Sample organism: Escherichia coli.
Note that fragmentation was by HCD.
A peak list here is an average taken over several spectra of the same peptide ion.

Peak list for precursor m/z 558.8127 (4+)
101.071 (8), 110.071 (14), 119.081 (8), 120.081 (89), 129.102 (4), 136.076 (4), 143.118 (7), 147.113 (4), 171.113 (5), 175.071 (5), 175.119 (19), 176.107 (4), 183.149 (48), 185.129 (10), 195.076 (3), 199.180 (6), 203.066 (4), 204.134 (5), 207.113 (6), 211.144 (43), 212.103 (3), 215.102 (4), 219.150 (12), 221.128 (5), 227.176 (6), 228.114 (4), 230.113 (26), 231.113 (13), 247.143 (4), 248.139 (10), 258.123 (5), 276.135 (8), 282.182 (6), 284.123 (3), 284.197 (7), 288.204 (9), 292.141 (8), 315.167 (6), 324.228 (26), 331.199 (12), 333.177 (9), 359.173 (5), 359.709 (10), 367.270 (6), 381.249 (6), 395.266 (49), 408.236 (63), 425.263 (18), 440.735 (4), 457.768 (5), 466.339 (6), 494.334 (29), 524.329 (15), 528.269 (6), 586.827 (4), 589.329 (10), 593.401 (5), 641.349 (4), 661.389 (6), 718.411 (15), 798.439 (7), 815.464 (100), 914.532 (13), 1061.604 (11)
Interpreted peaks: {"101.071": "imm. Q", "110.071": "imm. H", "120.081": "imm. F", "143.118": "internal AV-CO", "171.113": "internal AV", "175.071": "internal N[+0.9840]S-CO", "175.119": "y1", "183.149": "a2", "185.129": "internal IA", "199.180": "internal II-CO", "203.066": "internal N[+0.9840]S", "211.144": "b2", "212.103": "internal TQ-H2O", "215.102": "internal VN[+0.9840]", "219.150": "internal FV-CO", "227.176": "internal II", "230.113": "internal TQ", "247.143": "internal FV", "248.139": "internal QF-CO", "276.135": "internal QF", "284.197": "internal IAV", "288.204": "y2", "292.141": "internal PGH", "324.228": "b3", "331.199": "y5²⁺", "359.709": "y6²⁺", "367.270": "a4", "395.266": "b4", "408.236": "y7²⁺", "425.263": "y3", "457.768": "y8²⁺", "466.339": "a5", "494.334": "b5", "524.329": "y4", "528.269": "internal PGHVH", "593.401": "b6", "641.349": "internal PGHVHL", "661.389": "y5", "718.411": "y6", "798.439": "y7-NH3", "815.464": "y7", "914.532": "y8", "1061.604": "y9"}
Candidate sequences: {"PIIAVVN[+0.9840]SFTQFVPGHVHLR": "99%"}
Modifications: deamidation on N7; Molecular formula: C105H162N28O26; Theoretical neutral mass: 2231.2215 Da; Organism: Escherichia coli